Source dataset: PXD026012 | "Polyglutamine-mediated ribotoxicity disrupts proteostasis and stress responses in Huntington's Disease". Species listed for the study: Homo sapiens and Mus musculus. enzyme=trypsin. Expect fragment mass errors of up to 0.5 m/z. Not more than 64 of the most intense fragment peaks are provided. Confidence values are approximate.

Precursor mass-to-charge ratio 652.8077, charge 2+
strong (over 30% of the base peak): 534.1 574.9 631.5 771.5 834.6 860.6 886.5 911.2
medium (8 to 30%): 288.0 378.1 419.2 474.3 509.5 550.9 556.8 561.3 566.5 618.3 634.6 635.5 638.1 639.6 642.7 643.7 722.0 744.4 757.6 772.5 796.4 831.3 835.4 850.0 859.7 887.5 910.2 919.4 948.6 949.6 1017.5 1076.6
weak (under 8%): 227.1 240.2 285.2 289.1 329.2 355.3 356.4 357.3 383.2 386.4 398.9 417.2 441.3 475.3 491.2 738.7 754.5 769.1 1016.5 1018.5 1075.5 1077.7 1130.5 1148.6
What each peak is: y(10)^2+ 574.9; y(7) 771.5; y(8) 886.5; b(4) 534.1; y(7) iso1 772.5; y(5) 561.3; y(4) 474.3; b(2) 288.0; y(8) iso1 887.5; b(7) 831.3; y(9) 1017.5; b(3) 419.2; b(6) 744.4; y(9)^2+ 509.5; y(2) 289.1; y(9) iso1 1018.5; y(7)-NH3 754.5; y(4) iso1 475.3; b(9) 1016.5; y(3) 417.2; y(7)^2+ 386.4; y(10) 1148.6
Peptide candidates:
1. [Carbamyl]-LMMDPLSGQNR (prob. 90%)
Modifications: carbamylation on the N-terminus
Error: -0.3 ppm
Explained intensity: 45%
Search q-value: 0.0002
Measured neutral mass: 1303.601 Da
Order taken from the database: P5-L6, N10-R11